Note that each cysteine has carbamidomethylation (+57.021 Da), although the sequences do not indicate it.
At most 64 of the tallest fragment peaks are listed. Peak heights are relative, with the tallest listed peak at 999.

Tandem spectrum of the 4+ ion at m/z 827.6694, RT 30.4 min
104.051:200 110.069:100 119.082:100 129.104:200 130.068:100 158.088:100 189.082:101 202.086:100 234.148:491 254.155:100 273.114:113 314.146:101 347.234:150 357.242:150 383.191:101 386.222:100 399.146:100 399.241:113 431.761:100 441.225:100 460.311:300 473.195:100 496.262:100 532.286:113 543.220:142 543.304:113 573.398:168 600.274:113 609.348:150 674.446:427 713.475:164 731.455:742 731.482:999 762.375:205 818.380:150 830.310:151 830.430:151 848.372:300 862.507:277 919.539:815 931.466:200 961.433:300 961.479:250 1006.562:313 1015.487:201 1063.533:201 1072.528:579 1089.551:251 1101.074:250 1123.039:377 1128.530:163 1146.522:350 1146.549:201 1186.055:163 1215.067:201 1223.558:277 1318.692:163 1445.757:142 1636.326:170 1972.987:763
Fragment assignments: 919.539 (y9) | 1972.987 (b18) | 731.455 (y7) | 1072.528 (b21^2+) | 234.148 (y2) | 674.446 (y6) | 1123.039 (b22^2+) | 1146.522 (b11) | 1006.562 (y10) | 460.311 (y4) | 848.372 (b8) | 961.433 (b9) | 1223.558 (b25^2+) | 862.507 (y8) | 1101.074 (y23-H2O^2+) | 1015.487 (b19^2+) | 1063.533 (b21-H2O^2+) | 1215.067 (b25-NH3^2+) | 104.051 (imm. M) | 129.104 (y1-H2O) | 573.398 (y5) | 713.475 (y7-H2O) | 1128.530 (b11-H2O) | 1186.055 (b24-H2O^2+) | 1318.692 (y15-NH3) | 347.234 (y3) | 357.242 (y7-H2O^2+) | 818.380 (b15^2+) | 532.286 (y11^2+) | 110.069 (imm. H) | 202.086 (int GSG) | 431.761 (y8^2+)
What it could be:
* KEAESTDSLQGFQLTHSLGGGTGSGMGTLLISK (near certain)
Modifications: none
Calculated monoisotopic mass: 3306.6402 Da
Precursor mass error: +2.5 ppm
Explained intensity: 66%
Bond coverage: 17 of 32
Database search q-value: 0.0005
Observed mass: 3306.648 Da
Order not fixed by the main ion series: K1-S8, Q10-G11, F12-T15, H16-L18, S32-K33

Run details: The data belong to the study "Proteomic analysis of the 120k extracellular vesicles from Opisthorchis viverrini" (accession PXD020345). Derived from Opisthorchis viverrini. The study characterises the proteome of purified 120k extracellular vesicles secreted by adult Opisthorchis viverrini liver flukes. The vesicles were split by sequential extraction into surface peptides released by trypsin shaving, intravesicular cargo proteins and membrane proteins. Cargo and membrane proteins were each run on a gel and cut into five slices. The digestion used trypsin. Acquisition was done on TripleTOF 6600.